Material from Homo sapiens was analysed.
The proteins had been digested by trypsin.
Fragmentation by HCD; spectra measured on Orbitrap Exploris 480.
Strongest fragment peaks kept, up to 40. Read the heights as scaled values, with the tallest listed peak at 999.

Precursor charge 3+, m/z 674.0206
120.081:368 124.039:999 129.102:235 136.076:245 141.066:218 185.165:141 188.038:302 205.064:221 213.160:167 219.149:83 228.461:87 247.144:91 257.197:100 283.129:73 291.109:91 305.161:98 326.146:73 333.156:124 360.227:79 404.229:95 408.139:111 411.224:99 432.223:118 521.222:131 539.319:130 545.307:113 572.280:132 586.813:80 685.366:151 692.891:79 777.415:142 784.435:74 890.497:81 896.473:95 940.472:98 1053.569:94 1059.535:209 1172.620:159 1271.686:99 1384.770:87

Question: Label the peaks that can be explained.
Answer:
283.129  y2
411.224  y3
539.319  y4
896.473  y7
1059.535  y8
1172.620  y9
586.813  y9++
1271.686  y10
1384.770  y11
692.891  y11++
205.064  b2
141.066  b2-CH4SO
326.146  b5-CH4SO
572.280  b7-CH4SO
685.366  b8-CH4SO
784.435  b9-CH4SO
333.156  int GGAF
360.227  int FVL
408.139  int YDE
521.222  int LYDE
120.081  Imm-F
136.076  Imm-Y

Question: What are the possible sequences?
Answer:
1. GM(ox)GGAFVLVLYDEIKKYT | 99%

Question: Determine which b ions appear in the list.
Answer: b2.